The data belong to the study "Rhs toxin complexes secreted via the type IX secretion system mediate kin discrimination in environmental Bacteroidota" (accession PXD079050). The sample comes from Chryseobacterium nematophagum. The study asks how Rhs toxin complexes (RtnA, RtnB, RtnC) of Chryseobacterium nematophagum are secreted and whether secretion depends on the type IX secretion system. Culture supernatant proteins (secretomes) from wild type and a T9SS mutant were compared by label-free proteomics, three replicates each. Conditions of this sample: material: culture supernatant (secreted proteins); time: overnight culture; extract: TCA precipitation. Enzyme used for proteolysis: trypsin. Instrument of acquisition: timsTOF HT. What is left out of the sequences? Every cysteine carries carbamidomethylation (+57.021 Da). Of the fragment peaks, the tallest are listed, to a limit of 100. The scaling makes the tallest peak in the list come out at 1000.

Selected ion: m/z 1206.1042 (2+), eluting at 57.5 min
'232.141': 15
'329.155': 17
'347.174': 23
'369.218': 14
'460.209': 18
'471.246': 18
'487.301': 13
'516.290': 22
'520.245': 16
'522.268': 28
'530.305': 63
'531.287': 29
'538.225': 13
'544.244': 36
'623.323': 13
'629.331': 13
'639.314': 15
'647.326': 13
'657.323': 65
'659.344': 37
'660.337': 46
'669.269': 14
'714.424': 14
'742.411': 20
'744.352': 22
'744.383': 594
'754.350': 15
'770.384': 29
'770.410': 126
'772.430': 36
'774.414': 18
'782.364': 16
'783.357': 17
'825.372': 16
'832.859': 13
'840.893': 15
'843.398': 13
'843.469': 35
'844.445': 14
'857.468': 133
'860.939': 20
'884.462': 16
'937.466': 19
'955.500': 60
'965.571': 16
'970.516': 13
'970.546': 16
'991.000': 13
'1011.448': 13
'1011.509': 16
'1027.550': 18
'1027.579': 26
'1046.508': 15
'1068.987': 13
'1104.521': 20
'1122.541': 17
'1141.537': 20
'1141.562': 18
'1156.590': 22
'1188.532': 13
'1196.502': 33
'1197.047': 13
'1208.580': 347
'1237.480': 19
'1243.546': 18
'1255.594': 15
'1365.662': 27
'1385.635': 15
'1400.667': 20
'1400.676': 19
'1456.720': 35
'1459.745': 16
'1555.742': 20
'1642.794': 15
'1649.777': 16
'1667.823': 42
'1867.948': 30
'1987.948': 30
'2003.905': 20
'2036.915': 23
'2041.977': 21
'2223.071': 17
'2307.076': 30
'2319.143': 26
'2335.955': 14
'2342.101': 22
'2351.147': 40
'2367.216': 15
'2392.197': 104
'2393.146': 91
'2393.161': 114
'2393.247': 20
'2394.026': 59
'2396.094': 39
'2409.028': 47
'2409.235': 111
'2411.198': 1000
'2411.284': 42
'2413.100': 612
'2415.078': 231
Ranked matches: {"LWDEIINAGENEGIIPCGLAAR": "99%"}
Chemical formula: C105H167N29O34S
Calculated monoisotopic mass: 2410.1951 Da
Bonds covered: 13 of 21
Protein: Aminomethyltransferase (gcvT, A0A3M7LE30)
Position in protein: 206-227
Organism: Chryseobacterium nematophagum
Precursor neutral mass: 2410.194 Da
Order not fixed by the main ion series: L1-E4, G9-E10, G18-R22
Ion assignments: 471.246: int DEII, 487.301: y5, 544.244: b4, 629.331: a5, 639.314: b5-H2O, 647.326: y6, 657.323: b5, 742.411: a6, 744.383: y7, 770.410: b6, 857.468: y8, 884.462: b7, 937.466: b8-H2O, 955.500: b8, 970.546: y9, 1027.579: y10, 1141.562: b10, 1255.594: b11, 1456.720: y14, 1667.823: b15, 1867.948: y18, 2411.198: prec
Probable second peptide in the scan: GFGFIEMNDDEGQQAIEALNGR/2 at m/z 1206.05, with 232.141: y2, 522.268: b5, 530.305: y5, 659.344: y6, 772.430: y7, 843.469: y8, 1400.676: y13